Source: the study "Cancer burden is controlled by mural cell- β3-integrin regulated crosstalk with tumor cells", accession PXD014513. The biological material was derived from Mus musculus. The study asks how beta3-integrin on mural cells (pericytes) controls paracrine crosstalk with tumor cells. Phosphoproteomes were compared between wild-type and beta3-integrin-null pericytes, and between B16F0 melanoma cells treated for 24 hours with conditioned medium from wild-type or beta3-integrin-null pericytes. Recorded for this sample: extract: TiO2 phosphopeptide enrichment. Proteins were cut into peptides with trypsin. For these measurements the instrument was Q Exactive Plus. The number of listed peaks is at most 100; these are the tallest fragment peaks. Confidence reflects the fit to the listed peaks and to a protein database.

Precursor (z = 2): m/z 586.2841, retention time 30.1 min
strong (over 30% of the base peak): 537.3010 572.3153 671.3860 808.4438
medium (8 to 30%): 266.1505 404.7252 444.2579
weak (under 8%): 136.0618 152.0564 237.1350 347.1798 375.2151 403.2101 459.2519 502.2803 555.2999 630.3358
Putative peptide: S(ph)PVHVQPTAR - strong
Mods: phosphorylation on S1; Mass error: -0.9 ppm; Bond coverage: 4 of 9; Protein: AHNAK nucleoprotein 2 (Ahnak2, A0A7N9VR94); Protein positions: 3383-3392; Measured neutral mass: 1170.554 Da; Order not fixed by the main ion series: S1-V3, P7-R10
Identified fragments: {"237.1350": "internal-VH", "266.1505": "b3-H3PO4", "403.2101": "b4-H3PO4", "404.7252": "y7++", "444.2579": "y4", "502.2803": "b5-H3PO4", "537.3010": "precursor-H3PO4++", "572.3153": "y5", "630.3358": "b6-H3PO4", "671.3860": "y6", "808.4438": "y7"}